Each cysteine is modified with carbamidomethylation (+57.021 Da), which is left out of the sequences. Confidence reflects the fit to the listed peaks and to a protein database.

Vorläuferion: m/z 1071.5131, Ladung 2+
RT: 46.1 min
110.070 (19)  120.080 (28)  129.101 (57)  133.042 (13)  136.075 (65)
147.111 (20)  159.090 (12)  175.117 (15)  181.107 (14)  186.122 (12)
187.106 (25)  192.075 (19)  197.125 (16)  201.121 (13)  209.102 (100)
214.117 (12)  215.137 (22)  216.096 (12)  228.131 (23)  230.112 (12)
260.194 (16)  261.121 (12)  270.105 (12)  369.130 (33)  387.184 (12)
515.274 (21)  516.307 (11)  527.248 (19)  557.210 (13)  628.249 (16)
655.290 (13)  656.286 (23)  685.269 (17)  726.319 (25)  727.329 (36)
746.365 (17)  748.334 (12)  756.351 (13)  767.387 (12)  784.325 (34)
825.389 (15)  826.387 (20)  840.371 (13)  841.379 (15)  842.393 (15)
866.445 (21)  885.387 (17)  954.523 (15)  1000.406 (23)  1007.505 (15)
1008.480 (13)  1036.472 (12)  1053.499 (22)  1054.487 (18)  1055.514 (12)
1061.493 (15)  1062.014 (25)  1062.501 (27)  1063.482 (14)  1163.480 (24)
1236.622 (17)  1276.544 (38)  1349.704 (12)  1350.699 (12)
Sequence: AHCSTAGVTDYIKDTAVGYL
Certainty: secure, 99%
Modified residues: only the fixed ones; Calculated monoisotopic mass: 2141.0099 Da; Share of listed intensity explained: 40%; Observed mass: 2141.012 Da; Specificity: one end was not made by the enzyme; Stretches of unproven order: A1-H2, S4-T5, K13-L20
Matched peaks:
- 866.445: y8
- 209.102: b2
- 369.130: b3
- 557.210: b5
- 628.249: b6
- 685.269: b7
- 784.325: b8
- 885.387: b9
- 1000.406: b10
- 1163.480: b11
- 1276.544: b12
- 181.107: a2
- 1062.501: prec-H2O++
- 228.131: int AGV
- 230.112: int TAG
- 387.184: int DTAV
- 110.070: Imm-H
- 133.042: Imm-C(cam)
- 136.075: Imm-Y

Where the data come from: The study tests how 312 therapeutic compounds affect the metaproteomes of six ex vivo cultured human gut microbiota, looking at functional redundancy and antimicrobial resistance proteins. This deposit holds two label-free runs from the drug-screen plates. Conditions of this sample: organism: human gut metagenome; material: feces (ex vivo cultured gut microbiota). Proteolysis was carried out with trypsin. Spectra were acquired by HCD fragmentation; the instrument was Orbitrap Exploris 480.